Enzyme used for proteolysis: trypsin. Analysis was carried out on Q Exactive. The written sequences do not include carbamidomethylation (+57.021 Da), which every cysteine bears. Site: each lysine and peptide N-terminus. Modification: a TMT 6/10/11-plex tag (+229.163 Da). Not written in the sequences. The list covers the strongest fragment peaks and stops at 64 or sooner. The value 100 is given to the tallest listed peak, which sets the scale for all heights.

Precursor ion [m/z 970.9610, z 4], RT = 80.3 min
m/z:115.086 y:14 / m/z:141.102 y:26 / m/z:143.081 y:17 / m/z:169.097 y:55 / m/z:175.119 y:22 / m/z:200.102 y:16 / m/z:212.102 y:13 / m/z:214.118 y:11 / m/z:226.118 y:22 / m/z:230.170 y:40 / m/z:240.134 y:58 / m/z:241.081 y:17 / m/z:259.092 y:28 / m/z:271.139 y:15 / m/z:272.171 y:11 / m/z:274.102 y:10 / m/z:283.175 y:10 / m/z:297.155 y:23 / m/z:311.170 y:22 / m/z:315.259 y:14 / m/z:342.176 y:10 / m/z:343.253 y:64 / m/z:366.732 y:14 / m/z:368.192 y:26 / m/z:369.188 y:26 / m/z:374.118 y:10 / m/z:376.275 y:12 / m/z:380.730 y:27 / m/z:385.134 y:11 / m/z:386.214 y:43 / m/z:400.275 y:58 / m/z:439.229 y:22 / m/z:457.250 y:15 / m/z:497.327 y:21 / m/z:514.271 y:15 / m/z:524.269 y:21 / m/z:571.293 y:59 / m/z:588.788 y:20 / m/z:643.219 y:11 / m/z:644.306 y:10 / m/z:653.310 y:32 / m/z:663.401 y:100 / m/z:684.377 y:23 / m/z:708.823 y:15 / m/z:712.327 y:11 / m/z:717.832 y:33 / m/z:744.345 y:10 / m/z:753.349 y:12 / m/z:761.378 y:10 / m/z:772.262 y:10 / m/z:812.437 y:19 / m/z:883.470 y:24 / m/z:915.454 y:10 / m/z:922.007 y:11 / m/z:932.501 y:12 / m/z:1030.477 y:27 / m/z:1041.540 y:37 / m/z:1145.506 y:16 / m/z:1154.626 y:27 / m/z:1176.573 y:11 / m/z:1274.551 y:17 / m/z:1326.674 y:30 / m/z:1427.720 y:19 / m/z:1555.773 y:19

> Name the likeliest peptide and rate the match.
1. IGPPS(+79.97)PGDDEEEAAAAAGAPAAAGATGDLASAQLGGAPNR (0.99)

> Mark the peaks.
115.086 (internal AA-CO); 141.102 (internal AP-CO); 143.081 (internal AA); 169.097 (internal AP); 175.119 (y1); 200.102 (internal AQ); 212.102 (internal PN); 214.118 (internal AAA); 226.118 (internal GAP); 230.170 (tag ion); 240.134 (internal APA); 241.081 (internal EE-H2O); 259.092 (internal EE); 271.139 (internal AAAG); 274.102 (internal TGD); 297.155 (internal AGAP); 311.170 (internal APAA); 315.259 (a1); 343.253 (b1); 368.192 (internal PAAAG); 369.188 (y3-NH3); 374.118 (internal DEE); 385.134 (internal PGDD); 386.214 (y3); 400.275 (b2); 439.229 (internal PAAAGA); 457.250 (y4); 497.327 (b3); 514.271 (y5); 571.293 (y6); 643.219 (internal PGDDEE); 663.401 (b5-H3PO4); 684.377 (y7); 761.378 (b5); 812.437 (y8); 883.470 (y9); 915.454 (b7); 932.501 (b8-H3PO4); 1030.477 (b8); 1041.540 (y11); 1145.506 (b9); 1154.626 (y12); 1176.573 (b10-H3PO4); 1274.551 (b10); 1326.674 (y14); 1427.720 (y15); 1555.773 (y17)

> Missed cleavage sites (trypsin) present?
No, none.

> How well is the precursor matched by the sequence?
m/z calculated: 970.9602. Resulting error: +0.9 ppm.